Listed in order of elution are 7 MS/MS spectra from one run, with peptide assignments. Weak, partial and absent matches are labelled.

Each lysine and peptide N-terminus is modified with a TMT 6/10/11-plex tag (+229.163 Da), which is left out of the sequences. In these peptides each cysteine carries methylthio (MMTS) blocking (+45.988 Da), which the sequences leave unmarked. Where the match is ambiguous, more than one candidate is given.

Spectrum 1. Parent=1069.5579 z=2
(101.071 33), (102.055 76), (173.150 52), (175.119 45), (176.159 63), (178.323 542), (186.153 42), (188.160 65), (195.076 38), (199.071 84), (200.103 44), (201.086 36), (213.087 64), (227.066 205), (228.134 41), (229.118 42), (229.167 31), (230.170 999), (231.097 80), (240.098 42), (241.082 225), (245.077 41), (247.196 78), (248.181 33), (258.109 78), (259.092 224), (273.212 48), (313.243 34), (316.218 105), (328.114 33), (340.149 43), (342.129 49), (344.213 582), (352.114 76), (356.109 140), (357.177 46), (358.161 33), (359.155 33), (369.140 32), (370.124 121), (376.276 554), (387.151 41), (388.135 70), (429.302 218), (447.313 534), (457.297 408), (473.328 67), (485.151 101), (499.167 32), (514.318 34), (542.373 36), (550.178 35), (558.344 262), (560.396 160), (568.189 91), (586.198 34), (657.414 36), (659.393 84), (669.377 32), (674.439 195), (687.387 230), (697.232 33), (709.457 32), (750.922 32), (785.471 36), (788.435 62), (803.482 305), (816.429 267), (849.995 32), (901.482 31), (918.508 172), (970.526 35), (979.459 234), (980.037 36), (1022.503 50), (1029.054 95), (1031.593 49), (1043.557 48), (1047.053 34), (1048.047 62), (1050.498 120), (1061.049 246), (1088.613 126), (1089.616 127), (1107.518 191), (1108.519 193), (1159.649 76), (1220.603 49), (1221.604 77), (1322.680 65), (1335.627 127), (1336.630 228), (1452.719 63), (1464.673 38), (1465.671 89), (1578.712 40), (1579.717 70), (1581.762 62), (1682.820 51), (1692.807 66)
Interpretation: NLTEEM(diox)AGLDENIAK, probability 90%
Ions assigned:
* 230.170 = whole tag
* 344.213 = b1
* 376.276 = y1
* 447.313 = y2
* 457.297 = b2
* 803.482 = y5
* 816.429 = b5
* 558.344 = b3
* 1061.049 = precursor-NH3^2
* 979.459 = b6
* 687.387 = b4
* 241.082 = internal-EE-H2O
* 259.092 = internal-EE
* 429.302 = a2
* 227.066 = internal-DE-H2O
* 674.439 = y4
* 1108.519 = b8 13C
* 1107.518 = b8
* 918.508 = y6
* 560.396 = y3
* 1089.616 = y8 13C
* 1335.627 = b10
* 1088.613 = y8
* 1050.498 = b7
* 316.218 = a1
* 659.393 = a4
* 231.097 = internal-TE
* 102.055 = immonium E
* 1159.649 = y9
* 1579.717 = b12 13C
* 1322.680 = y10
* 213.087 = internal-TE-H2O
* 788.435 = a5
* 1022.503 = a7
* 1220.603 = b9
* 1031.593 = y7
* 357.177 = internal-ENI
* 340.149 = internal-LDE-H2O
* 229.118 = internal-LD
* 228.134 = internal-NI
* 245.077 = internal-DE
* 1578.712 = b12
* 1464.673 = b11
* 785.471 = y5-H2O
* 657.414 = y4-NH3
* 358.161 = internal-LDE
* 669.377 = b4-H2O
* 901.482 = y6-NH3

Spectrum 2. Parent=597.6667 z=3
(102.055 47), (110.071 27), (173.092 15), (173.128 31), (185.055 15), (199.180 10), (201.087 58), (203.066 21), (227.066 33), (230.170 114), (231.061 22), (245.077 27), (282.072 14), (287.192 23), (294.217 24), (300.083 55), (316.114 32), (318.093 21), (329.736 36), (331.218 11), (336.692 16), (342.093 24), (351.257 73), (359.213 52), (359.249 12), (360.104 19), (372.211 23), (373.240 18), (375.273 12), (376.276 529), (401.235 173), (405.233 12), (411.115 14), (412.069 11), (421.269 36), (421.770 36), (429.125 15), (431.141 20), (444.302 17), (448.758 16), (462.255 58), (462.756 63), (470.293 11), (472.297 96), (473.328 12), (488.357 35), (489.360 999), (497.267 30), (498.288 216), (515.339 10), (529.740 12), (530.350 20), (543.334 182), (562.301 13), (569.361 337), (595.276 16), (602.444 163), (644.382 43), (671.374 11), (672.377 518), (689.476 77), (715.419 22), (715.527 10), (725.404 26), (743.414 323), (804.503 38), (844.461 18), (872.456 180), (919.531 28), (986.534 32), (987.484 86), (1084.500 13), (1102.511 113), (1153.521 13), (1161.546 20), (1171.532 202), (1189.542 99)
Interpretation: ELAEAQ(deam)DDSILK, probability 99%
Ions assigned:
* 489.360 = y2
* 376.276 = y1
* 672.377 = b4
* 743.414 = b5
* 1171.532 = b9-H2O
* 543.334 = b3
* 872.456 = b6
* 602.444 = y3
* 230.170 = whole tag
* 1102.511 = b8
* 1189.542 = b9
* 472.297 = b2
* 987.484 = b7
* 689.476 = y4
* 201.087 = internal-AE
* 300.083 = internal-DDS-H2O
* 359.213 = b1
* 102.055 = immonium E
* 644.382 = a4
* 804.503 = y5
* 316.114 = internal-AQ(deam)D
* 919.531 = y6
* 245.077 = internal-Q(deam)D
* 725.404 = b5-H2O
* 231.061 = internal-DD
* 715.419 = a5
* 318.093 = internal-DDS
* 203.066 = internal-DS
* 1161.546 = a9
* 431.141 = internal-AQ(deam)DD
* 360.104 = internal-Q(deam)DD
* 844.461 = a6
* 444.302 = a2
* 173.092 = internal-AE-CO
* 185.055 = internal-DS-H2O
* 1084.500 = b8-H2O
* 359.249 = y1-NH3
* 331.218 = a1
* 515.339 = a3

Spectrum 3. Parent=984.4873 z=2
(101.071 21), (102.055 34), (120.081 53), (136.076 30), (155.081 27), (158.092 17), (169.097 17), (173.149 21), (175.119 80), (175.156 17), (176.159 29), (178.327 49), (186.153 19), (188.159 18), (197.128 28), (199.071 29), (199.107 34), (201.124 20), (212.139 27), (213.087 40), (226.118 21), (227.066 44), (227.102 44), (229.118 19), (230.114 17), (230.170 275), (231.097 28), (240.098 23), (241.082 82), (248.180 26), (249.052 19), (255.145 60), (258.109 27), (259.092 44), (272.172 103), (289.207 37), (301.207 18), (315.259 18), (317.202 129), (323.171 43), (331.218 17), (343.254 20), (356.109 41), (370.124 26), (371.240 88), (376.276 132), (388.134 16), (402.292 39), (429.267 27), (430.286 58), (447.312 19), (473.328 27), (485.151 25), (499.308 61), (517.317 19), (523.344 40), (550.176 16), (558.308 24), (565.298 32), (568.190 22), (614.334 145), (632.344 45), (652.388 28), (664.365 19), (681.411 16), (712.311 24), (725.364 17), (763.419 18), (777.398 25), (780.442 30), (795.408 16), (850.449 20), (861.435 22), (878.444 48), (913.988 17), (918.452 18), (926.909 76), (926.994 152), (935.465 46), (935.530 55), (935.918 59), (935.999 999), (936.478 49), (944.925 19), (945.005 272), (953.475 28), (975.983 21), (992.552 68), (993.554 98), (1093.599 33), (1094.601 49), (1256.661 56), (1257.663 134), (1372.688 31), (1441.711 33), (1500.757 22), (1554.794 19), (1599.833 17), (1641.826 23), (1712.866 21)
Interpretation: SLSDYT(ph)GPPQLQ(deam)VPR, probability 60%; alternatively SLSDYT(ph)GPPQ(deam)LQVPR, probability 30%
Ions assigned (best match):
* 230.170 = whole tag
* 614.334 = b4-H2O
* 317.202 = b1
* 272.172 = y2
* 371.240 = y3
* 175.119 = y1
* 992.552 = y9
* 499.308 = b3-H2O
* 255.145 = y2-NH3
* 430.286 = b2
* 935.530 = y8
* 878.444 = b6-H3PO4
* 935.465 = b7-H3PO4
* 632.344 = b4
* 323.171 = internal-PPQ
* 402.292 = a2
* 289.207 = a1
* 565.298 = internal-PPQLQ(deam)
* 136.076 = immonium Y
* 777.398 = b5-H2O
* 101.071 = immonium Q
* 517.317 = b3
* 664.365 = internal-PPQLQ(deam)V
* 158.092 = y1-NH3
* 795.408 = b5

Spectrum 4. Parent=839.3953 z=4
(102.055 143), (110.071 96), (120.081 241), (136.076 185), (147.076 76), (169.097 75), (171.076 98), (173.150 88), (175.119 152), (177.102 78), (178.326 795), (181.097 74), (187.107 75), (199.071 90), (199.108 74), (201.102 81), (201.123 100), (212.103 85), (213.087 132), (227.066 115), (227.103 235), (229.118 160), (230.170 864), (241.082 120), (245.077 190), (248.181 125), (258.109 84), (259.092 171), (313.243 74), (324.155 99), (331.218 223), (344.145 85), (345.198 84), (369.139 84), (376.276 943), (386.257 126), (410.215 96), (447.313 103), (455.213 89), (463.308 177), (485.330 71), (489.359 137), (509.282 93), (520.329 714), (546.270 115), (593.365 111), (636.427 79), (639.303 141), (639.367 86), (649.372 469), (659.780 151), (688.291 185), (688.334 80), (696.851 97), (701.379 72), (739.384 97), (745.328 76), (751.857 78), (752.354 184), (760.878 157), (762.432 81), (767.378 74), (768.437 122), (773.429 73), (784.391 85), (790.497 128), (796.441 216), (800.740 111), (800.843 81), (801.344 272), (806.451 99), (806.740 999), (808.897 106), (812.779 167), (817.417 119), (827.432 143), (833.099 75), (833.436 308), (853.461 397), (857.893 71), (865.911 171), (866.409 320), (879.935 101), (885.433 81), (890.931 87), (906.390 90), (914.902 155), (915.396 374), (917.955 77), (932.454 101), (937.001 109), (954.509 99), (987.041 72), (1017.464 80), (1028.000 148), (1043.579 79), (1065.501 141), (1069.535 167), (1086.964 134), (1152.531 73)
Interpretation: TPGAT(ph)GHEEEGPQLDVEDLN(deam)TGFEGSK as its M+1 isotope, probability 50%; alternatively TPGAT(ph)GHEEEGPQ(deam)LDVEDLNTGFEGSK as its M+1 isotope, probability 25%; alternatively TPGAT(ph)GHEEEGPQLDVEDLNTGFEGSK as its M+2 isotope, probability 15%
The 1 Da shift has two readings: isotope or deamidation.
Ions assigned (best match):
* 376.276 = y1
* 230.170 = whole tag
* 520.329 = y3
* 649.372 = y4
* 853.461 = y6
* 915.396 = b15^2 13C
* 866.409 = b15-H3PO4^2 13C
* 801.344 = b13^2 13C
* 120.081 = immonium F
* 331.218 = b1
* 796.441 = y5
* 688.291 = b11^2
* 752.354 = b13-H3PO4^2 13C
* 463.308 = y2
* 865.911 = b15-H3PO4^2
* 1069.535 = y8
* 914.902 = b15^2
* 659.780 = b10^2
* 102.055 = immonium E
* 639.303 = b11-H3PO4^2
* 546.270 = b9-H3PO4^2
* 932.454 = y15-H2O^2
* 954.509 = y7
* 110.071 = immonium H
* 906.390 = b15-NH3^2
* 639.367 = b5-H3PO4
* 344.145 = internal-DVE
* 800.843 = b13^2
* 751.857 = b13-H3PO4^2

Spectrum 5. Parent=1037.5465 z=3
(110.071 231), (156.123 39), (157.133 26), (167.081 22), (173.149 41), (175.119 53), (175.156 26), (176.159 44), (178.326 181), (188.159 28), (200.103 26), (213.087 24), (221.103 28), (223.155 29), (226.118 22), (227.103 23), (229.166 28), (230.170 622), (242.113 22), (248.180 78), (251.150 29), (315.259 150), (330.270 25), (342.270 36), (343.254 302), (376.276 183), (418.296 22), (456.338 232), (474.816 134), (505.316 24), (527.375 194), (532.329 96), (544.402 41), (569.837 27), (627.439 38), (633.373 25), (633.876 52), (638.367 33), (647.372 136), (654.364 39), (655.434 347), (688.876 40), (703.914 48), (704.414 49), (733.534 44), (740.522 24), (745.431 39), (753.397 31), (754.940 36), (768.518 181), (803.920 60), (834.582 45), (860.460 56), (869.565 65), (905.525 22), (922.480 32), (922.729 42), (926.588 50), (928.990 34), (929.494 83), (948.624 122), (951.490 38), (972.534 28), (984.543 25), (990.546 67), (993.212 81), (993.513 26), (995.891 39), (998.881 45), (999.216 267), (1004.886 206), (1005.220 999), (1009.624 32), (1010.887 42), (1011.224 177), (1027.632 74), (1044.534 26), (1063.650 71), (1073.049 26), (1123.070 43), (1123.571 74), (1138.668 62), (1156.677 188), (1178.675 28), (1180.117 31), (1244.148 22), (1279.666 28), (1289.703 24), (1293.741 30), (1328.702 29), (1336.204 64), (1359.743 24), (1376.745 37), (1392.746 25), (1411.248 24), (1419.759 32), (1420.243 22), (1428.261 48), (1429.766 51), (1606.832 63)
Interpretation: ILAQITGTEHLT(ph)ESEN(deam)DNTKK, probability 90%
Ions assigned:
* 230.170 = whole tag
* 655.434 = b4
* 343.254 = b1
* 456.338 = b2
* 110.071 = immonium H
* 1004.886 = precursor-H3PO4^3
* 527.375 = b3
* 1156.677 = b9
* 376.276 = y1
* 768.518 = b5
* 315.259 = a1
* 647.372 = b10^2
* 474.816 = y4^2
* 948.624 = y4
* 532.329 = y5^2
* 1027.632 = b8
* 1123.571 = y16-H3PO4^2 13C
* 1063.650 = y5
* 869.565 = b6
* 1606.832 = y10-H3PO4
* 1138.668 = b9-H2O
* 803.920 = y10-H3PO4^2
* 860.460 = y11-H3PO4^2
* 926.588 = b7
* 704.414 = b11^2 13C
* 703.914 = b11^2
* 834.582 = y3
* 733.534 = y2
* 1123.070 = y16-H3PO4^2
* 688.876 = y8-H2O^2
* 654.364 = y7^2
* 745.431 = b12-H3PO4^2
* 627.439 = a4
* 1376.745 = y8-H2O
* 928.990 = y12-H3PO4^2
* 638.367 = b10-H2O^2
* 1009.624 = b8-H2O
* 753.397 = y9-H2O^2
* 1293.741 = b10
* 223.155 = internal-HL-CO
* 251.150 = internal-HL
* 1178.675 = y6
* 993.513 = y13-H3PO4^2
* 200.103 = internal-AQ
* 740.522 = a5
* 1289.703 = y7-H2O

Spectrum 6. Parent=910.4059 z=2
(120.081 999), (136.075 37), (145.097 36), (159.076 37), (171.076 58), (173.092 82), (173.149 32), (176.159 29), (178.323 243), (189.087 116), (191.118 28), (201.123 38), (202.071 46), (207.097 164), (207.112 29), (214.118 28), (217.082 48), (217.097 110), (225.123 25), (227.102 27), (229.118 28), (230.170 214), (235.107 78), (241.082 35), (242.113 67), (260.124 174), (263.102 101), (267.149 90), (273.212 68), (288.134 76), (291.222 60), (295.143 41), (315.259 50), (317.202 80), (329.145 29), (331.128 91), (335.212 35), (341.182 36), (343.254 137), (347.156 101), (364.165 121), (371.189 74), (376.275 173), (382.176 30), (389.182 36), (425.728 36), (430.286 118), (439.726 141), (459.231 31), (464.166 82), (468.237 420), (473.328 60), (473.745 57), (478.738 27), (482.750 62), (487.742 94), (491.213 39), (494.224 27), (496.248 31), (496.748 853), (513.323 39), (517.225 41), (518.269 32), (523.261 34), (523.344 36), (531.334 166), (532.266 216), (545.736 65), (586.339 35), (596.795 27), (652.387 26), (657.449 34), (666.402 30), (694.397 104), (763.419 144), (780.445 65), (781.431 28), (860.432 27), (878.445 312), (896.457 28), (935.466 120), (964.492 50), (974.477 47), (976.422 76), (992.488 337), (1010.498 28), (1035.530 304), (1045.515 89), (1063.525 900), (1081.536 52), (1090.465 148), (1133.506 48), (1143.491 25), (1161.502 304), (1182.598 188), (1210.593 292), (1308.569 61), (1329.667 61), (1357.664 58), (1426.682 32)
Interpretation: LSTYS(ph)DGGAFFSATS, probability 99%
Ions assigned:
* 120.081 = immonium F
* 1063.525 = b9-H3PO4
* 992.488 = b8-H3PO4
* 878.445 = b6-H3PO4
* 1161.502 = b9
* 1210.593 = b10-H3PO4
* 230.170 = whole tag
* 260.124 = y3-H2O
* 531.334 = b3
* 207.097 = y2
* 1090.465 = b8
* 763.419 = b5-H3PO4
* 343.254 = b1
* 364.165 = internal-FFS-H2O
* 935.466 = b7-H3PO4
* 430.286 = b2
* 189.087 = y2-H2O
* 217.097 = internal-FS-H2O
* 694.397 = b4
* 347.156 = y4-H2O
* 267.149 = internal-FF-CO
* 173.092 = internal-AT
* 235.107 = internal-FS
* 976.422 = b6
* 1308.569 = b10
* 1357.664 = b11-H3PO4
* 315.259 = a1
* 1133.506 = a9
* 295.143 = internal-FF
* 513.323 = b3-H2O
* 159.076 = internal-SA
* 136.075 = immonium Y
* 145.097 = internal-AT-CO
* 382.176 = internal-FFS
* 666.402 = a4
* 207.112 = internal-FS-CO
* 494.224 = y5-H2O
* 1143.491 = b9-H2O

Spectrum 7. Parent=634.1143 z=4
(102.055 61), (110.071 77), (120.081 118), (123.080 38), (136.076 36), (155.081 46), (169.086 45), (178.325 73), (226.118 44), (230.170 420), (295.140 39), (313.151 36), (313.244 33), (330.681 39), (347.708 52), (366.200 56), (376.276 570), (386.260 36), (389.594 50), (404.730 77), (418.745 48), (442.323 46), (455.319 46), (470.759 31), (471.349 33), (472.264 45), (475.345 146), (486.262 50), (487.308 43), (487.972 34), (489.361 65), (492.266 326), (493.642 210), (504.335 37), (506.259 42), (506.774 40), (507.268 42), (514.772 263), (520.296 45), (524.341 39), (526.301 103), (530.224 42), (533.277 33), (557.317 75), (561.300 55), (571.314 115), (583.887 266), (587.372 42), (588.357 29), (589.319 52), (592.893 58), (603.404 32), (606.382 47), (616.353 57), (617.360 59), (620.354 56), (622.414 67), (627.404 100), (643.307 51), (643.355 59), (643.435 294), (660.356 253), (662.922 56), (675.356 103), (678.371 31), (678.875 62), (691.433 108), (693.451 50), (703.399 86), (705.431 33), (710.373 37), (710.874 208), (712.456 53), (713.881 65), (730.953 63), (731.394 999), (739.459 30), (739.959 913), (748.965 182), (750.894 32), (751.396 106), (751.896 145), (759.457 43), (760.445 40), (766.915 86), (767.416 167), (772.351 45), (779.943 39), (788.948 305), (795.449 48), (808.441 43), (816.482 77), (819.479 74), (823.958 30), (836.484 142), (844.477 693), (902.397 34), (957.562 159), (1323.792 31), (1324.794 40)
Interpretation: FDPAALLPGASPKS(ph)PGLK, probability 80%; alternatively FDPAALLPGAS(ph)PKSPGLK, probability 15%
The site of the modification is ambiguous.
Ions assigned (best match):
* 731.394 = b5
* 739.959 = y11-H3PO4^2
* 844.477 = b6
* 376.276 = y1
* 230.170 = whole tag
* 492.266 = b2
* 788.948 = y11^2
* 643.435 = y4
* 583.887 = y7-H3PO4^2
* 660.356 = b4
* 957.562 = b7
* 836.484 = y12-H2O^2
* 120.081 = immonium F
* 691.433 = y10-H3PO4^2
* 526.301 = y11^3
* 627.404 = y8-H3PO4^2
* 703.399 = y9-NH3^2
* 816.482 = a6
* 489.361 = y2
* 662.922 = y9-H3PO4^2
* 712.456 = y5-H3PO4
* 589.319 = b3
* 155.081 = internal-PG
* 455.319 = internal-PK
* 226.118 = internal-PGA
* 779.943 = y11-H2O^2
* 313.151 = internal-PGAS
* 471.349 = y2-H2O

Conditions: The biological source of the sample is Mus musculus. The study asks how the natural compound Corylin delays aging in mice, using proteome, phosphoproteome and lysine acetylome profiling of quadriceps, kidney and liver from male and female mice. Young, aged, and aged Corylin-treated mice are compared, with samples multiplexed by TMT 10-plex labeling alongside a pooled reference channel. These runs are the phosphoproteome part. Sample details: strain: C57BL/6J; material: quadriceps muscle; extract: TiO2 phosphopeptide enrichment (acetyl-lysine flow-through); sex: male; mixed groups: young, aged, aged + Corylin, pooled reference. The enzyme used for digestion was trypsin. Spectra from Orbitrap Fusion Lumos.